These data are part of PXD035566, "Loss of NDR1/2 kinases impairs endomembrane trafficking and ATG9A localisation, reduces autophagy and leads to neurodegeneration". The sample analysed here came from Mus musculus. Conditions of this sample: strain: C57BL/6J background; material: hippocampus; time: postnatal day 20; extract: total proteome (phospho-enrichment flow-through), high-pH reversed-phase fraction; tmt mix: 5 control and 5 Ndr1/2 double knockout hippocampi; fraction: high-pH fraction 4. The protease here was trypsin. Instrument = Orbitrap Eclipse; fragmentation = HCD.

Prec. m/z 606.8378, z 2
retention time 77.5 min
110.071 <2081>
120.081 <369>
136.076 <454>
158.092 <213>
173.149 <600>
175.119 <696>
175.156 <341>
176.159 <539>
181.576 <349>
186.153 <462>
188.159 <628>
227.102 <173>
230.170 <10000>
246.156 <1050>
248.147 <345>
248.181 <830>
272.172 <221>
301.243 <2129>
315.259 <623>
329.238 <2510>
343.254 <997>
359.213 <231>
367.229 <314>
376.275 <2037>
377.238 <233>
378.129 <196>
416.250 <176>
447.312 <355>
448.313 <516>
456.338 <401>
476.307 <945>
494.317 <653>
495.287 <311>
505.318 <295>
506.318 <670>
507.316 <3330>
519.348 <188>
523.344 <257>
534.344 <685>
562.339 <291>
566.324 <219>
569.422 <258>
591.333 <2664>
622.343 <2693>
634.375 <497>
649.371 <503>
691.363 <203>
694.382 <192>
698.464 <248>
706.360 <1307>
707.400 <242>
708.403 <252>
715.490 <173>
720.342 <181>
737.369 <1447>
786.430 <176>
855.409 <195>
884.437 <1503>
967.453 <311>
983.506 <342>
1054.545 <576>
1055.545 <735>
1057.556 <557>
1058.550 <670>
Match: (tmt)-VFDQYRR
Posterior probability: 75%
Precursor neutral mass: 1211.661 Da
Labelled peaks: 230.170 intact tag, 622.343 y4, 591.333 b3, 329.238 b1, 301.243 a1, 884.437 y6, 737.369 y5, 476.307 b2, 175.119 y1, 448.313 a2, 136.076 Y immonium, 120.081 F immonium, 158.092 y1-NH3, 720.342 y5-NH3